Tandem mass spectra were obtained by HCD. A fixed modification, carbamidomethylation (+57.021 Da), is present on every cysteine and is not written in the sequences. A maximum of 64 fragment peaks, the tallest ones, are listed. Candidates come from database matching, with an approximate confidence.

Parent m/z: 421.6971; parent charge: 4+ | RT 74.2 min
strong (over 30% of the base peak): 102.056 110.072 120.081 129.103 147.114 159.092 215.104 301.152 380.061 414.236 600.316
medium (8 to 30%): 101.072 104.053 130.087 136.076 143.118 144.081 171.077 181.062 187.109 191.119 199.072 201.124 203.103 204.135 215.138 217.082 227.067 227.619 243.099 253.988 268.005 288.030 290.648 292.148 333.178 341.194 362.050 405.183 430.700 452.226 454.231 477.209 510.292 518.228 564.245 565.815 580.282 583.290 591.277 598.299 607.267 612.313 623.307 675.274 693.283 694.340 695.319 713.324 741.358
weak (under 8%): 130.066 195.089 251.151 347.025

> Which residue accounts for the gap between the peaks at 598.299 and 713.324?
Spacing 115.025 -> aspartate (D), residue mass 115.027.

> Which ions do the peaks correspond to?
mz,ion
147.114,y1+
204.135,y2+
341.194,y3+
598.299,y5+
713.324,y6+
430.700,y7++
607.267,y10++
405.183,y10+++
129.103,y1-H2O+
130.087,y1-NH3+
187.109,y2-NH3+
452.226,y4-NH3+
580.282,y5-H2O+
290.648,y5-H2O++
695.319,y6-H2O+
215.138,a2+
101.072,Q immonium
102.056,E immonium
110.072,H immonium
120.081,F immonium

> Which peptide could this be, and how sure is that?
LEDLHSEFDEQHGK
P(correct): 0.99

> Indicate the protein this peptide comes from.
Vesicle-trafficking protein SEC22b (SEC22B, O75396), residues 88 to 101.

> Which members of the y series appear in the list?
y1, y2, y3, y5, y6, y7 and y10.